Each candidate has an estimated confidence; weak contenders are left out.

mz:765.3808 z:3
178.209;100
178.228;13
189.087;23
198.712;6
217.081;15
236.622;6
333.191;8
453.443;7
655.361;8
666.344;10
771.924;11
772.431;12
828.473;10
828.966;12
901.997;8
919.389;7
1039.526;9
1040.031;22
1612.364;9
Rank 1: SEDC(+57.02)FILDHGKDGKIFVWK (0.90)
Theoretical neutral mass: 2293.1201 Da | Matched intensity: 40% | Bond coverage: 5 of 18 | Measured neutral mass: 2293.121 Da
Labelled peaks:
| m/z | ion |
|---|---|
| 189.087 | a2 |
| 217.081 | b2 |
| 333.191 | y2 |
| 771.924 | y13(2+) |
| 772.431 | y13(2+) isotope |
| 828.473 | y14(2+) |
| 901.997 | y15(2+) |
| 1039.526 | y17(2+) |
| 1040.031 | y17(2+) isotope |

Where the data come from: Material from Macaca mulatta was analysed. Protein digestion was performed with trypsin. Spectra were recorded on Orbitrap Fusion Lumos using HCD fragmentation.